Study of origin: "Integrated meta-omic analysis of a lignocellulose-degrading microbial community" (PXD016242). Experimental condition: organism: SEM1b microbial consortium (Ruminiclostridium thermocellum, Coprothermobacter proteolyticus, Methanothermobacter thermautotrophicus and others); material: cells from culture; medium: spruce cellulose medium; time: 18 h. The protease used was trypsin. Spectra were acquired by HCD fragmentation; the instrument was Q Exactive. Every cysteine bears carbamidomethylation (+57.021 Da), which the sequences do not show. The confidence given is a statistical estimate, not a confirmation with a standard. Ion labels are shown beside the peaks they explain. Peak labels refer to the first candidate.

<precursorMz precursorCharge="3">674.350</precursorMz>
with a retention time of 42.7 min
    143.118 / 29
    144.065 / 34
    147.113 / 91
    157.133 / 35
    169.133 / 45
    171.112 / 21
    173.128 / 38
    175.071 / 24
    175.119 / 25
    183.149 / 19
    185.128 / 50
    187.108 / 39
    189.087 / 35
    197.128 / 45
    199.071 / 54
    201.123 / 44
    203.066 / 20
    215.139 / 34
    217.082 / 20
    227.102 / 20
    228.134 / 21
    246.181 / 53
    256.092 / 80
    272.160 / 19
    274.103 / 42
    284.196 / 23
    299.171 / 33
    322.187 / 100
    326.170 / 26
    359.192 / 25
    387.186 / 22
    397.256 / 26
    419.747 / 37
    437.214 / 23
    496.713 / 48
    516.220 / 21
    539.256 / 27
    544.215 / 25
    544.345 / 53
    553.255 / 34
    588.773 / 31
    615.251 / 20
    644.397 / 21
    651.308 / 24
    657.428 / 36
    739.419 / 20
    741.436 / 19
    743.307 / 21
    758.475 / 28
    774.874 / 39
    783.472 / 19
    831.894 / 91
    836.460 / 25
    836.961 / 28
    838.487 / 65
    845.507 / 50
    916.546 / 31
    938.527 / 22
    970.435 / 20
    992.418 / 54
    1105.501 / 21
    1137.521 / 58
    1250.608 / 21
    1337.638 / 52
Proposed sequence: no confident match